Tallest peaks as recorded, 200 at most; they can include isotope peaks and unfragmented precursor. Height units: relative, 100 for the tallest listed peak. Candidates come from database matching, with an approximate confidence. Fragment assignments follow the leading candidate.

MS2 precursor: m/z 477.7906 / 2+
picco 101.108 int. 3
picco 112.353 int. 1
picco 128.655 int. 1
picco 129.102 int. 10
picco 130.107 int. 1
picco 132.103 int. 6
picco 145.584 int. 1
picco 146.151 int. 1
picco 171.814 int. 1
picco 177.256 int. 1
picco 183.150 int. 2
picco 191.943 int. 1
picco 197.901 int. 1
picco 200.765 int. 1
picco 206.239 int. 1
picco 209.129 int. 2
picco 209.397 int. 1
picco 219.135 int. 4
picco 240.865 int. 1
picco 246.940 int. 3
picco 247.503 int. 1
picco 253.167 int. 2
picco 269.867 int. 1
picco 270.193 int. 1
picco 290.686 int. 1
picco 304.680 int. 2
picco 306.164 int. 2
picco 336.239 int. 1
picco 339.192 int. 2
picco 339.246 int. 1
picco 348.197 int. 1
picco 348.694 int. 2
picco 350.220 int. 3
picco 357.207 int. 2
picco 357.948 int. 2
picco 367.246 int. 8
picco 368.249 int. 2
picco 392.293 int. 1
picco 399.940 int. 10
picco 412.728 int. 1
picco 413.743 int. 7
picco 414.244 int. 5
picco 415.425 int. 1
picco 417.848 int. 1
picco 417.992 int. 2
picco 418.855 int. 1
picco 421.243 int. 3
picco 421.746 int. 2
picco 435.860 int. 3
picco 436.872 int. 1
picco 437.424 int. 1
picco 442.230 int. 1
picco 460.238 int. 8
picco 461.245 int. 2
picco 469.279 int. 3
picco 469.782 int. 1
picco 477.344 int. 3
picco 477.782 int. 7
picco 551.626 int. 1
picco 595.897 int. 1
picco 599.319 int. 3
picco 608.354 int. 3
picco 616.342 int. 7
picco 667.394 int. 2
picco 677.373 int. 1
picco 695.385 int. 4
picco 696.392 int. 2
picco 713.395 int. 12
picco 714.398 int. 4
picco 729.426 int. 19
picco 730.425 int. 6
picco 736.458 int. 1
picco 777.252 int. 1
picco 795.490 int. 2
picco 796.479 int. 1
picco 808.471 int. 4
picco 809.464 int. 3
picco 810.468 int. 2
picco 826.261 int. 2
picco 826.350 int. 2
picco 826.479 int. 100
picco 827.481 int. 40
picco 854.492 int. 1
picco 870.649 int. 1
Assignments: 132.103 is y1, 219.135 is y2, 306.164 is y3, 460.238 is y5, 616.342 is y6, 729.426 is y7, 826.479 is y8, 413.743 is y8++, 736.458 is b7, 442.230 is y5-H2O, 599.319 is y6-NH3, 808.471 is y8-H2O, 809.464 is y8-NH3, 209.129 is b2-NH3, 101.108 is a1, 469.279 is precursor-NH3++, 270.193 is internal LR, 367.246 is internal PLR, 608.354 is internal PLRPGS, 368.249 is internal PLR isotope, 414.244 is y8++ isotope, 461.245 is y5 isotope, 469.782 is precursor-NH3++ isotope, 730.425 is y7 isotope, 810.468 is y8-NH3 isotope, 827.481 is y8 isotope
Top hit: KPLRPGSSL, probability 0.99
Mods: none
Explained intensity: 66%
Bond coverage: 7 of 8
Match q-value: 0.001
Observed mass: 953.567 Da
Residues whose order the peaks leave open: P5-G6

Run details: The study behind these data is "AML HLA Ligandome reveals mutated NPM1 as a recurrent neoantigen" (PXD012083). The sample material stems from Homo sapiens. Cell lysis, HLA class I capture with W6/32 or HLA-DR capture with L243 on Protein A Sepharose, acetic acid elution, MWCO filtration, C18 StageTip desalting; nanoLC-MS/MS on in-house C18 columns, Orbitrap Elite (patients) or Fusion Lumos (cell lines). Conditions of this sample: material: peripheral blood mononuclear cells; clinical group: acute myeloid leukemia; extract: HLA-bound peptides (immunoprecipitation). The peptides went into the measurement without being digested by a protease. Fragmentation was carried out by HCD.